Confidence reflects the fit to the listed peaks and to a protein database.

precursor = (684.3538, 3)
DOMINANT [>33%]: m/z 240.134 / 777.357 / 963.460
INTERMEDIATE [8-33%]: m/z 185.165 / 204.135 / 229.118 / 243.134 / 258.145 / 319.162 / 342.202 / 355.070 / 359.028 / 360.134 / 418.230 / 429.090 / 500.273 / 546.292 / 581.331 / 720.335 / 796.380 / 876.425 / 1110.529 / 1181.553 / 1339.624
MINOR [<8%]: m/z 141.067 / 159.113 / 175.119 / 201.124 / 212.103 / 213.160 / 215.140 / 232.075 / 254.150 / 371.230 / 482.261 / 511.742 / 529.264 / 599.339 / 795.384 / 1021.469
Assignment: GTVLEVLGTAFSVGC(+71.04)QVDGK, 0.90
Modified residues: propionamide on C15; Elemental formula: C89H147N23O30S; Monoisotopic mass: 2050.0405 Da; Precursor mass error: -0.4 ppm; Bond coverage: 14 of 19; Measured neutral mass: 2050.040 Da
Peak annotations: b2-H2O 141.067 | int. VL-CO 185.165 | int. TV 201.124 | y2 204.135 | int. VL 213.160 | int. LE-CO 215.140 | int. EV 229.118 | int. GC(+71.04) 232.075 | b3-H2O 240.134 | int. LE 243.134 | b3 258.145 | y3 319.162 | int. VLE 342.202 | int. GC(+71.04)Q 360.134 | b4 371.230 | y4 418.230 | b5-H2O 482.261 | b5 500.273 | y5-NH3 529.264 | y5 546.292 | b6-H2O 581.331 | b6 599.339 | y6 720.335 | y7 777.357 | y8 876.425 | y9 963.460 | y10 1110.529 | y13 1339.624

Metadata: Species: Sordaria macrospora. Proteolysis was carried out with trypsin. Instrument: Q Exactive HF. These are deconvoluted peaks, so an ion of higher charge, the precursor included, can appear at its 1+ m/z.